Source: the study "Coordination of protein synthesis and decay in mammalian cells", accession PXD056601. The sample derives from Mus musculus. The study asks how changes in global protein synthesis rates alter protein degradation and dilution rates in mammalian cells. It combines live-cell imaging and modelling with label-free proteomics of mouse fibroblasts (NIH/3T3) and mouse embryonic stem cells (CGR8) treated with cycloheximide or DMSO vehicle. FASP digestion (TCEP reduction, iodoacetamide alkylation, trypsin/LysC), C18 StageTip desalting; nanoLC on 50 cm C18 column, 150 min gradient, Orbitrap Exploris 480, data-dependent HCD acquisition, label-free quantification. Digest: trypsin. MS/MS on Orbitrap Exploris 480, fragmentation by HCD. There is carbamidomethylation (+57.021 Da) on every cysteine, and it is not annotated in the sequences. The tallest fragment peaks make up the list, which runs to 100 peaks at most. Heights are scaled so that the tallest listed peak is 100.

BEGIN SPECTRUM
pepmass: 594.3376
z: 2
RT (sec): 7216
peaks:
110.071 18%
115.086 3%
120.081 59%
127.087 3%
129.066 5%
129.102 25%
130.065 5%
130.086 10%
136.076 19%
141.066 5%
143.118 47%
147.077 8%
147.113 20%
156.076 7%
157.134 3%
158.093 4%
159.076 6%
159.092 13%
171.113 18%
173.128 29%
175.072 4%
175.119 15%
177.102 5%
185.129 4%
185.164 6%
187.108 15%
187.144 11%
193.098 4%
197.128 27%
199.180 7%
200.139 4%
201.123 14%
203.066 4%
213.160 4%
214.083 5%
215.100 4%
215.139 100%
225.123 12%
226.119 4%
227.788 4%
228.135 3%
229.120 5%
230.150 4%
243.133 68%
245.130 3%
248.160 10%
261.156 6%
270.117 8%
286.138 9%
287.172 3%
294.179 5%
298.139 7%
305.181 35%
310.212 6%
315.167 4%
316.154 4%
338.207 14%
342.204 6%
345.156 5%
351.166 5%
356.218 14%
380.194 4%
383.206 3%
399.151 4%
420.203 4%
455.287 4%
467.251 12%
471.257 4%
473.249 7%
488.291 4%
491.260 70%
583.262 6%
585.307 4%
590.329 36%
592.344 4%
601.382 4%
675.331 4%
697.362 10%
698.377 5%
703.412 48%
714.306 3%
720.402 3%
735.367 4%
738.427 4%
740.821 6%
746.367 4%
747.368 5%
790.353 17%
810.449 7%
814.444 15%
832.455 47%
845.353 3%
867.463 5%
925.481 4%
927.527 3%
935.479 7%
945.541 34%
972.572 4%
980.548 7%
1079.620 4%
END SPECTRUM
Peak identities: y1-18 (129.102) | y1-17 (130.086) | internal GT-18 (141.066) | y1 (147.113) | internal GT (159.076) | imm. W (159.092) | internal LV-28 (185.164) | internal LV (213.160) | a2 (215.139) | b2-18 (225.123) | y2-18 (230.150) | b2 (243.133) | y2 (248.160) | y3-18 (287.172) | y3 (305.181) | b3-18 (338.207) | internal ELV (342.204) | internal WGT (345.156) | b3 (356.218) | internal LELV (455.287) | b4-18 (467.251) | y4-18 (473.249) | y4 (491.260) | y5 (590.329) | y6 (703.412) | y7-18 (814.444) | y7 (832.455) | y8-18 (927.527) | y8 (945.541)
Putative peptide: ELLELVWGTK, 0.99
Chemical formula: C56H90N12O16 | Precursor error: +0.7 ppm | Intensity explained: 52% | Source protein: Ubiquitin carboxyl-terminal hydrolase MINDY-3 (Mindy3, Q9CV28) | Protein's organism: Mus musculus | Precursor neutral mass: 1186.661 Da | Order not fixed by the main ion series: E1-L2
Probably mixed in: GLDVDSLVIEHIQVNK (3+), giving b2 (171.113) | y2 (261.156) | b3 (286.138) | y6 (738.427) | y7 (867.463) | y8 (980.548) | y9 (1079.620)